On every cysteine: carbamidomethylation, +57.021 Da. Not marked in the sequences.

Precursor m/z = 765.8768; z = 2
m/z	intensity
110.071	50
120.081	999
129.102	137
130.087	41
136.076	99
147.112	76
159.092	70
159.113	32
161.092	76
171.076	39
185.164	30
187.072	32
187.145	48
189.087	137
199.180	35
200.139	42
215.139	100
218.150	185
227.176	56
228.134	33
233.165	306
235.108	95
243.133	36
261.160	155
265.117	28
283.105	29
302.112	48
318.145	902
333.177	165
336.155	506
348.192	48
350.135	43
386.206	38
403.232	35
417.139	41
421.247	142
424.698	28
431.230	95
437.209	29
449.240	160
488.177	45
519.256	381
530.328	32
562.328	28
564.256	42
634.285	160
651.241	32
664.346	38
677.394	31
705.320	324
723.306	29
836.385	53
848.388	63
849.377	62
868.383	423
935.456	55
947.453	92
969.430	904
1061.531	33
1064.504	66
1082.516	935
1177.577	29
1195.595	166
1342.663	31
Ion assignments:
120.081 → immonium F
1082.516 → y9
969.430 → y8
318.145 → b3-H2O
336.155 → b3
868.383 → y7
519.256 → y4
705.320 → y6
233.165 → int(FI-CO)
218.150 → y2
1195.595 → y10
333.177 → y3
634.285 → y5
449.240 → b4
261.160 → int(FI)
421.247 → a4
189.087 → b2
129.102 → y1-H2O
215.139 → int(LT)
136.076 → immonium Y
235.108 → int(SF)
431.230 → b4-H2O
161.092 → a2
147.112 → y1
159.092 → immonium W
1064.504 → y9-H2O
227.176 → int(IL)
302.112 → int(DW)
348.192 → int(SFI)
187.145 → int(LT-CO)
488.177 → int(ADWD)
350.135 → int(YAD)
200.139 → y2-H2O
417.139 → int(DWD)
130.087 → y1-NH3
171.076 → b2-H2O
199.180 → int(IL-CO)
187.072 → int(AD)
1342.663 → y11
562.328 → b5
265.117 → int(TY)
Putative IDs:
1. TSFILTYADWDAK 0.99
Mods: none; Chemical formula: C72H103N15O22; Calculated mass: 1529.7402 Da; Precursor mass error: -0.8 ppm; Explained intensity: 90%; Cleavages seen: 11 of 12

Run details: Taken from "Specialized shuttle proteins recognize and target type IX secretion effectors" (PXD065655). Sampled organism(s): Flavobacterium johnsoniae. Recorded for this sample: strain: CJ1827 (streptomycin-resistant derivative of ATCC 17061); material: cell lysate; medium: Casitone Yeast Extract (CYE); extract: anti-GFP co-immunoprecipitation after DSSO cross-linking. Proteolytic enzyme: trypsin. These spectra were measured on Q Exactive Plus. Processing: isotope clusters collapsed and converted to charge 1; other peaks left as measured.